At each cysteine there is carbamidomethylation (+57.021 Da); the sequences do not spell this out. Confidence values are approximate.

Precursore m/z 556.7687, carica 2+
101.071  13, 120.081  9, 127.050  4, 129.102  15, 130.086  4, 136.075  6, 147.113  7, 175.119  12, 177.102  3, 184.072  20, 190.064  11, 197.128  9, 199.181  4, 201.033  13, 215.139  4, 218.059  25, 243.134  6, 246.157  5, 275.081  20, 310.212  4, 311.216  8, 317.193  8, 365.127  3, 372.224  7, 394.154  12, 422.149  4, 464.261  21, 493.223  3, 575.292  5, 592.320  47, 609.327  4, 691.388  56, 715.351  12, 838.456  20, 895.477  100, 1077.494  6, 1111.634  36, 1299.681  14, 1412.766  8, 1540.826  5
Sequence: GCGFVQFAAR - 99%
PTMs: only the fixed ones
Elemental formula: C49H73N15O13S
Monoisotopic mass: 1111.5233 Da
Precursor mass error: -0.4 ppm
Explained intensity: 65%
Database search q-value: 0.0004
Protein match: Polyadenylate-binding protein RBP47B' (LOC104219585, A0A1U7W2U8)
Protein positions: 263-272
Neutral mass: 1111.523 Da
Residues whose order the peaks leave open: G1-C2
Fragment assignments: 175.119 y1 | 246.157 y2 | 317.193 y3 | 464.261 y4 | 592.320 y5 | 691.388 y6 | 838.456 y7 | 895.477 y8 | 218.059 b2 | 275.081 b3 | 422.149 b4 | 575.292 y5-17 | 190.064 a2 | 394.154 a4 | 365.127 int CGF | 101.071 Imm-Q | 120.081 Imm-F

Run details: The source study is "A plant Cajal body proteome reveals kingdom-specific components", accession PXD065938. The sample was sourced from Nicotiana benthamiana. Conditions of this sample: material: leaf nuclear fractions and isolated Cajal bodies; extract: fluorescence-activated sorted nuclei and particles, crosslink reversed; method: label-free, Orbitrap Exploris 480, top20 HCD; pooled peak list. Enzyme used for proteolysis: trypsin. Where isotope peaks gave a fragment's charge, it was converted to its singly charged m/z.